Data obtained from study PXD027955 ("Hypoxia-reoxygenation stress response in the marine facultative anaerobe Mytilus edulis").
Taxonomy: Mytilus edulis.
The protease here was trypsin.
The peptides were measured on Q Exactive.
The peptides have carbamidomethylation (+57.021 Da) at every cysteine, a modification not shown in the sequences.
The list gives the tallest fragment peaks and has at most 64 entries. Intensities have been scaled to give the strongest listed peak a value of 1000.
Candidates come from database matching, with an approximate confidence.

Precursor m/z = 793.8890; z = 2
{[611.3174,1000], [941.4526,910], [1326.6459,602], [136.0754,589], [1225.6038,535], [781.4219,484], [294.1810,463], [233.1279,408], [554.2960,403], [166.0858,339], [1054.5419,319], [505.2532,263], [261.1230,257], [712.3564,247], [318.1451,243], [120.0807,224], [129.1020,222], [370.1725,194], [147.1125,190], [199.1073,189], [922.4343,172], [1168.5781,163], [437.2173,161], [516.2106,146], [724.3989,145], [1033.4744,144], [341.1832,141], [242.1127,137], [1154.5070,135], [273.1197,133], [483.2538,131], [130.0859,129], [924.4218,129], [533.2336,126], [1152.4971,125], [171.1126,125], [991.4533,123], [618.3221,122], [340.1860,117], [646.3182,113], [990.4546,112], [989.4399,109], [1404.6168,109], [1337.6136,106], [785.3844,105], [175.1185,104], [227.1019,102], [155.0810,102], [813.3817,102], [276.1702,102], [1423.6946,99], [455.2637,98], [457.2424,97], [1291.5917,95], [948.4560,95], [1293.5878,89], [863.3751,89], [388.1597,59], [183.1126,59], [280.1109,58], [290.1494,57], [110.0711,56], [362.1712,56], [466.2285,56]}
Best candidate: YPTGNICGIGPYFK
Estimated probability: 0.99
Chemical formula: C74H107N17O20S | Calculated mass: 1585.7599 Da | Precursor error: +2.2 ppm | Share of listed intensity explained: 75% | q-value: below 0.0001 | Protein: NADH dehydrogenase [ubiquinone] 1 alpha subcomplex subunit 9, mitochondrial (MEDL_16880, A0A8S3R5Y8) | Species: Mytilus edulis | Observed mass: 1585.763 Da | Order taken from the database: none
Peak annotations:
611.3174  y5+
941.4526  y8+
1326.6459  y12+
136.0754  immonium Y
1225.6038  y11+
781.4219  y7+
294.1810  y2+
233.1279  a2+
554.2960  y4+
1054.5419  y9+
261.1230  b2+
712.3564  y13++
318.1451  internal GPY
120.0807  immonium F
129.1020  y1-H2O+
370.1725  internal PTGN
147.1125  y1+
199.1073  internal PT
1168.5781  y10+
516.2106  b5-NH3+
724.3989  y6+
1033.4744  b10+
273.1197  internal TGN
483.2538  internal PTGNI
130.0859  y1-NH3+
924.4218  y8-NH3+
533.2336  b5+
171.1126  internal GI
618.3221  a6+
646.3182  b6+
155.0810  internal GP
276.1702  y2-H2O+
1423.6946  y13+
457.2424  y3+
1293.5878  b12+
863.3751  b8+
362.1712  b3+